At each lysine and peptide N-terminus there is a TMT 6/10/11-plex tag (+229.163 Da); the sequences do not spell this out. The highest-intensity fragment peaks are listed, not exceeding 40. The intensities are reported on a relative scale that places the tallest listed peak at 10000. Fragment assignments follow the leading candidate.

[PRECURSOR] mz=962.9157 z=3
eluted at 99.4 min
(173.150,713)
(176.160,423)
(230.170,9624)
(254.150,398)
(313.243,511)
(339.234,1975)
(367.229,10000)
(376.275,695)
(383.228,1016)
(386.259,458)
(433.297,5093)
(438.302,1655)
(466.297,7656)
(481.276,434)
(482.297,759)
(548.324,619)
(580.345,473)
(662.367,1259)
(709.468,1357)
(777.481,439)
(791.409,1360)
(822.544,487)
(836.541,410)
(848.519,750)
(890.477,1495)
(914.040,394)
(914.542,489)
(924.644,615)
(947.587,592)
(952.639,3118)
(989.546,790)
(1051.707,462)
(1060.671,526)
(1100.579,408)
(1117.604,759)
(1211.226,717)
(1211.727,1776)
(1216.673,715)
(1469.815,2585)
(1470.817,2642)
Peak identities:
y1 +K: 376.28
y2 +G: 433.30
y3 +D: 548.32
y4 +N: 662.37
y5 +E: 791.41
y6 +V: 890.48
y7 +V: 989.55
y8 +Q: 1117.60
y9 +V: 1216.67
y12 +PGV: 1469.82
y13++ +K: 914.04
y19++: 1211.23
b1 +H: 367.23
b2 +V: 466.30
b5 +PTL: 777.48
b6 +A: 848.52
b7 +V: 947.59
b8 +L: 1060.67
b9++ +K: 709.47
y8-NH3: 1100.58
a1: 339.23
a2: 438.30
PGV internal: 254.15
PTLA internal: 383.23
PGVVQ internal: 481.28
PTLAV internal: 482.30
PGVVQV internal: 580.35
tag ion: 230.17
y13++ M+1: 914.54
y19++ M+1: 1211.73
y12 M+1: 1470.82
Best match: HVPTLAVLKPGVVQVVENDGK - secure, 99%
Modified residues: only the fixed ones
Mass error: -2.0 ppm
Cleavages seen: 16 of 20
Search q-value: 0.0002
Source protein: ATP synthase F(1) complex subunit delta, mitochondrial (ATPsyndelta, Q9W2X6)
Organism: Drosophila melanogaster
Neutral mass: 2885.725 Da

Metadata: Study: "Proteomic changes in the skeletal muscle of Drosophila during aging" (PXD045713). Source organism: Drosophila melanogaster. Conditions of this sample: run type: fraction series; strain: w1118; material: thorax (skeletal muscle), male; mixed conditions: age 1 week and 8 weeks; fraction: 10. Proteolysis was carried out with trypsin. Acquisition: HCD on Orbitrap Fusion.